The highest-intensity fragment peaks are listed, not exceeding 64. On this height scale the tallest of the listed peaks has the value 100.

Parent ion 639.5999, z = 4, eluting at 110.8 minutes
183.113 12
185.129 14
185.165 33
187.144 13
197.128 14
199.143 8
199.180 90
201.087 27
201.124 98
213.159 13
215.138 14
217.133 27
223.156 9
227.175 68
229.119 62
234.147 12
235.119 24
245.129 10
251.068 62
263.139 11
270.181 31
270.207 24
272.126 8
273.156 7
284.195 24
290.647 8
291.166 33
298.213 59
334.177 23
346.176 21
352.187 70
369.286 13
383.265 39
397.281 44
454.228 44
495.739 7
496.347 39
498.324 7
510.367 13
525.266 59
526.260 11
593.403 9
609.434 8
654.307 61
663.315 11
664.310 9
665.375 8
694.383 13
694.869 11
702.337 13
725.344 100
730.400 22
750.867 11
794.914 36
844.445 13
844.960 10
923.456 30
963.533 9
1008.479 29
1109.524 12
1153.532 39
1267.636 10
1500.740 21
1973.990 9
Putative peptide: LLAVVLTPFTPHIADEIAEAYGSK, probability 99%
Formula: C119H187N27O35; Intensity explained: 64%; Backbone bonds with an ion: 15 of 23; Precursor neutral mass: 2554.370 Da; Order taken from the database: P8-T10, H12-I13, A14-I17, S23-K24
Peak annotations: y2 at 234.147 | y3 at 291.166 | y4 at 454.228 | y5 at 525.266 | y5++ at 263.139 | y6 at 654.307 | y7 at 725.344 | y11 at 1153.532 | y13++ at 702.337 | y14 at 1500.740 | y14++ at 750.867 | y17++ at 923.456 | b2 at 227.175 | b3 at 298.213 | b4 at 397.281 | b5 at 496.347 | b6 at 609.434 | y3-H2O at 273.156 | a2 at 199.180 | a4 at 369.286 | LA internal at 185.129 | VL-CO internal at 185.165 | LT-CO internal at 187.144 | LT-H2O internal at 197.128 | VV internal at 199.143 | AE internal at 201.087 | VL internal at 213.159 | LT internal at 215.138 | PF-CO internal at 217.133 | PH internal at 235.119 | PF internal at 245.129 | AVV internal at 270.181 | AEA internal at 272.126 | LAV internal at 284.195 | TPF internal at 346.176 | LAVV internal at 383.265

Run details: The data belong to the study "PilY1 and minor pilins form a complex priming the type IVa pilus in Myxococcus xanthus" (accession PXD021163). The sample comes from Myxococcus xanthus DK 1622. The sample: strain: DK1622 derivative. The protease here was trypsin. Tandem mass spectra were obtained on Q Exactive.